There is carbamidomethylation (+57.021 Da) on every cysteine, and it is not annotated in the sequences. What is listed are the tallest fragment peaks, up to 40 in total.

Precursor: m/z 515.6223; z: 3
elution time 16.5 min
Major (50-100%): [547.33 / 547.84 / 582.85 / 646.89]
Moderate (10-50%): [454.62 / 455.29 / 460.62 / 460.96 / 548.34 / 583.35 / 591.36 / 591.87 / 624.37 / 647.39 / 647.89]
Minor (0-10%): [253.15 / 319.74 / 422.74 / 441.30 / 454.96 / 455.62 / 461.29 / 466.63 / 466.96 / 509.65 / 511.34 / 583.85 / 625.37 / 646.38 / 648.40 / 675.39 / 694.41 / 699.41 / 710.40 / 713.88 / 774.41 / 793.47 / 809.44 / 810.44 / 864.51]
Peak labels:
mz,ion
253.15,y2 +SF
441.30,b8^2+
547.33,b10^2+ +PD
582.85,b11^2+ +A
646.89,b12^2+ +K
460.62,b13^3+ +S
646.38,y6-H2O
694.41,b6-NH3
793.47,b7-NH3
864.51,b8-NH3
Assignment: LRVRGEVAPDAKSF, high
PTMs: none
Monoisotopic mass: 1543.8471 Da
Error: -1.3 ppm
Intensity explained: 40%
Cleavages seen: 5 of 13
Protein match: Galectin-1 (LGALS1, P09382)
Protein's organism: Homo sapiens
Specificity: one end was not made by the enzyme
Residues whose order the peaks leave open: L1-A8, P9-D10

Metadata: Species: Homo sapiens. Recorded for this sample: material: neural retina; clinical group: healthy (no visual impairment). Digest: chymotrypsin. Which instrument? timsTOF Pro 2. The fragment scans are low resolution (about ±0.5 m/z).